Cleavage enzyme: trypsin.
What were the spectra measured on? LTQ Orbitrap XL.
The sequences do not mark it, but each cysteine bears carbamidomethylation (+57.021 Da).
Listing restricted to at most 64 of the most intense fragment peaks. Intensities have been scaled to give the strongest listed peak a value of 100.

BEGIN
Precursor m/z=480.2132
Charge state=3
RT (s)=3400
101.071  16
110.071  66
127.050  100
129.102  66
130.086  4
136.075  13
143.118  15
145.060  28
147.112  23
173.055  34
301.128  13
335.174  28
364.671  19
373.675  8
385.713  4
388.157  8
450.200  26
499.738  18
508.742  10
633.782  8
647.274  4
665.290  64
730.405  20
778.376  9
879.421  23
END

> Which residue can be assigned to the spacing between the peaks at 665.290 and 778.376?
gap=113.086; residue=leucine or isoleucine (L/I); residue mass=113.084

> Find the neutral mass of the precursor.
By the relation M = (m/z − 1.00728) × 3, M is 1437.618 Da.

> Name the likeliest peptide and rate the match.
* GDSYHTIGGTN[Deamidated]GMK: 98%

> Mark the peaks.
129.102 y1-H2O+; 110.071 H immonium; 665.290 y7+; 173.055 b2+; 335.174 y3+; 145.060 a2+; 450.200 y4+; 879.421 y9+; 147.112 y1+; 499.738 y10-H2O++; 301.128 YH internal; 136.075 Y immonium; 508.742 y10++; 778.376 y8+; 130.086 y1-NH3+; 647.274 y7-H2O+

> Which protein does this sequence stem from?
Pyruvate kinase (pykA, Q88N54), residues 461 to 474.

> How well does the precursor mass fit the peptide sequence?
Calc. m/z 480.2138, error -1.2 ppm.

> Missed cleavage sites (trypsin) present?
None.

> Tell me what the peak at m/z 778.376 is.
m/z 778.376 is due to y8+, that is, the last 8 residues (IGGTNGMK), charge 1+.